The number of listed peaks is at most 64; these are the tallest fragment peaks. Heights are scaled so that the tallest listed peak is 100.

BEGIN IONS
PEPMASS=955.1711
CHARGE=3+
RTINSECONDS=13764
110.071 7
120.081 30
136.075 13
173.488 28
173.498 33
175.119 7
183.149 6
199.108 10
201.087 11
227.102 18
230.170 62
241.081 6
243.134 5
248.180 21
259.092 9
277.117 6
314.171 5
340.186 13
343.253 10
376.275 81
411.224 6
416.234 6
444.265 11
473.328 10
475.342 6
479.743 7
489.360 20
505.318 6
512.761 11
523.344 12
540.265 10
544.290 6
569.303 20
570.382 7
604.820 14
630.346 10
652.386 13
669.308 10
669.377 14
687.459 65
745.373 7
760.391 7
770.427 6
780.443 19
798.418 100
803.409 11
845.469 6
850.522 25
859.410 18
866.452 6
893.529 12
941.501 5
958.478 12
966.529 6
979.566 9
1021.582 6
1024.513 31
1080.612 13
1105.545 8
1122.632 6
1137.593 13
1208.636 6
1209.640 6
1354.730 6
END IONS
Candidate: [TMT6plex]-VDGPAEPELAEEFAVTEYPTLK[TMT6plex] (confidence 0.99)
Modified residues: a TMT 6/10/11-plex tag on the N-terminus and a TMT 6/10/11-plex tag on K22
Formula: C125[13C]8H205N25[15N]2O42
Monoisotopic mass: 2862.4945 Da
Mass error: -1.0 ppm
Bond coverage: 12 of 21
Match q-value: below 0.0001
Peak assignments: 798.418 is b6, 376.275 is y1, 687.459 is y4, 230.170 is intact tag, 1024.513 is b8, 120.081 is Imm-F, 850.522 is y5, 489.360 is y2, 227.102 is int. EP, 669.377 is b5, 1137.593 is b9, 136.075 is Imm-Y, 1080.612 is y7, 340.186 is int. PEL, 444.265 is b2, 201.087 is int. AE, 540.265 is int. PELAE, 669.308 is int. PELAEE, 199.108 is int. PT, 259.092 is int. EE, 979.566 is y6, 411.224 is int. PELA, 241.081 is int. EE-H2O, 277.117 is int. EF, 1209.640 is b10 iso1, 1208.636 is b10, 770.427 is a6, 314.171 is int. ELA, 243.134 is int. EL
Probable second peptide in the scan: [TMT6plex]-ADGANSNVFSM[Oxidation]FEQTQIQEFK[TMT6plex] [z=3] - 416.234 is b2, 523.344 is y2, 544.290 is b4, 652.386 is y3, 780.443 is y4, 859.410 is b7, 893.529 is y5, 958.478 is b8, 1021.582 is y6, 1105.545 is b9, 1122.632 is y7

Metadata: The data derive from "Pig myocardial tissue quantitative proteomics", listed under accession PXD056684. The sample is from Sus scrofa domesticus. The sample: strain: Large White; material: myocardial tissue. Proteins were subjected to digestion with trypsin. Spectra were acquired by HCD fragmentation; the instrument was Orbitrap Fusion.